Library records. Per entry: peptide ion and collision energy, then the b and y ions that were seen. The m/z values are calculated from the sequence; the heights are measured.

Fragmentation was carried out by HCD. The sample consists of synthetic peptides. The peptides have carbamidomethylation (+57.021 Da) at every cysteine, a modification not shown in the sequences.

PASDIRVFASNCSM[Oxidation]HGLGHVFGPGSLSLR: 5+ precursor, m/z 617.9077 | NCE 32
169.097[41] <b2>
175.119[24] <y1>
256.129[9] <b3>
288.203[3] <y2>
365.216[74] <y7++>
371.156[42] <b4>
375.235[13] <y3>
393.727[16] <y8++>
443.743[3] <b8++>
467.261[7] <y9++>
479.261[7] <b9++>
488.319[9] <y4>
511.948[3] <y15+++>
522.777[4] <b10++>
575.351[13] <y5>
579.799[4] <b11++>
582.928[3] <b16+++>
620.622[7] <b17+++>
632.373[38] <y6>
639.630[24] <b18+++>
659.814[3] <b12++>
685.316[41] <b19+++>
698.888[9] <y14++>
710.339[3] <y20+++>
729.425[57] <y7>
767.418[12] <y15++>
786.447[100] <y8>
840.936[4] <y16++>
930.430[6] <b17++>
933.515[65] <y9>
958.941[11] <b18++>
1032.584[6] <y10>

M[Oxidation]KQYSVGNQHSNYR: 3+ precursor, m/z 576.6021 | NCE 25
175.119[4] <y1>
276.138[47] <b2>
327.649[1] <b5++>
338.182[4] <y2>
338.662[16] <y5++>
377.184[1] <b6++>
402.691[5] <y6++>
404.196[26] <b3>
452.225[7] <y3>
459.712[8] <y7++>
462.716[4] <b8++>
488.223[33] <y8++>
526.745[11] <b9++>
537.757[19] <y9++>
539.257[41] <y4>
567.260[9] <b4>
581.273[65] <y10++>
595.275[19] <b10++>
638.791[6] <b11++>
654.292[12] <b5>
662.805[100] <y11++>
676.316[36] <y5>
695.812[3] <b12++>
726.834[98] <y12++>
753.360[8] <b6>
777.344[4] <b13++>
790.882[14] <y13++>
804.375[6] <y6>
810.381[4] <b7>
918.418[3] <y7>
924.424[4] <b8>
975.439[9] <y8>
1052.483[5] <b9>
1074.508[1] <y9>
1161.540[2] <y10>

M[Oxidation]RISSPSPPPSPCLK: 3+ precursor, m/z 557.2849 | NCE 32
147.113[8] <y1>
260.197[2] <y2>
344.676[3] <b6++>
351.186[8] <y6++>
388.192[4] <b7++>
399.713[80] <y7++>
417.228[2] <b3>
436.718[5] <b8++>
448.239[100] <y8++>
485.245[4] <b9++>
491.755[1] <y9++>
504.260[6] <b4>
517.280[28] <y4>
591.292[44] <b5>
604.312[8] <y5>
701.365[73] <y6>
775.377[97] <b7>
798.418[98] <y7>
895.471[25] <y8>
982.503[3] <y9>

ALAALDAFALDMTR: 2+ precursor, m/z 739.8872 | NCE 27
185.128[41] <b2>
256.166[59] <b3>
327.203[60] <b4>
440.287[20] <b5>
635.318[36] <y5>
706.355[59] <y6>
853.424[49] <y7>
924.461[42] <y8>
1039.488[100] <y9>
1152.572[50] <y10>
1294.646[38] <y12>

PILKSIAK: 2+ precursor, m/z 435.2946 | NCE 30
147.113[30] <y1>
211.144[40] <b2>
218.150[8] <y2>
324.228[9] <b3>
386.768[8] <y7++>
418.266[14] <y4>
452.323[3] <b4>
539.355[4] <b5>
546.361[20] <y5>
659.445[100] <y6>
723.476[8] <b7>
772.529[32] <y7>

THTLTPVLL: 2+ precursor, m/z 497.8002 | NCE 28
132.102[24] <y1>
239.114[9] <b2>
245.186[47] <y2>
277.650[1] <b5++>
326.177[22] <b6++>
340.162[7] <b3>
344.254[1] <y3>
375.711[5] <b7++>
432.253[3] <b8++>
441.307[4] <y4>
453.246[11] <b4>
542.355[1] <y5>
554.293[50] <b5>
651.346[7] <b6>
750.414[100] <b7>
863.499[17] <b8>

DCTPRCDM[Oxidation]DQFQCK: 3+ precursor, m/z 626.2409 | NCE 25
147.113[2] <y1>
276.065[25] <b2>
307.143[7] <y2>
377.113[8] <b3>
413.182[1] <y6++>
435.202[4] <y3>
453.166[1] <b7++>
486.699[1] <y7++>
526.683[1] <b8++>
582.270[11] <y4>
630.266[2] <b5>
648.226[3] <b10++>
702.279[3] <y10++>
710.329[6] <y5>
721.760[2] <b11++>
750.805[100] <y11++>
801.329[92] <y12++>
825.356[5] <y6>
881.344[1] <y13++>
905.324[1] <b7>
972.391[2] <y7>
1052.359[1] <b8>
1167.386[1] <b9>

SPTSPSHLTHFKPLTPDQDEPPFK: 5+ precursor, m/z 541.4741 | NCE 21
147.113[5] <y1>
185.092[11] <b2>
244.647[29] <y4++>
286.140[1] <b3>
294.181[4] <y2>
309.168[1] <y5++>
347.661[1] <b7++>
349.174[1] <b10+++>
366.682[4] <y6++>
373.172[2] <b4>
391.234[14] <y3>
398.196[1] <b11+++>
430.711[12] <y7++>
440.895[2] <b12+++>
488.287[100] <y4>
510.940[1] <b14+++>
523.257[13] <b10++>
536.751[14] <y9++>
544.623[41] <b15+++>
553.619[1] <y14+++>
576.974[1] <b16+++>
596.791[1] <b11++>
615.316[55] <b17+++>
617.329[22] <y5>
632.988[1] <y16+++>
658.002[13] <b18+++>
660.838[1] <b12++>
692.343[1] <y12++>
696.345[51] <b19+++>
716.369[1] <y18+++>
732.356[41] <y6>
739.359[13] <b20+++>
745.380[1] <y19+++>
765.907[1] <b14++>
771.710[1] <b21+++>
777.730[1] <y20+++>
816.431[4] <b15++>
860.415[8] <y7>
922.471[1] <b17++>
975.442[2] <y8>
1072.495[1] <y9>

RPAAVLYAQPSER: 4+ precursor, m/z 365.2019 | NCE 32
175.119[42] <y1>
254.161[8] <b2>
304.162[5] <y2>
325.198[26] <b3>
391.194[10] <y3>
396.235[100] <b4>
488.246[72] <y4>
495.304[52] <b5>
608.388[13] <b6>
616.305[9] <y5>
687.342[32] <y6>
850.405[8] <y7>

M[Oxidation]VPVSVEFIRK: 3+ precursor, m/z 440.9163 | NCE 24
147.113[5] <y1>
247.111[11] <b2>
282.187[4] <y4++>
303.214[1] <y2>
346.708[1] <y5++>
396.242[1] <y6++>
416.298[2] <y3>
439.758[4] <y7++>
443.232[1] <b4>
489.293[4] <y8++>
530.264[1] <b5>
537.819[100] <y9++>
563.366[9] <y4>
587.353[4] <y10++>
692.409[10] <y5>
758.375[1] <b7>
791.477[2] <y6>
878.509[19] <y7>
977.578[2] <y8>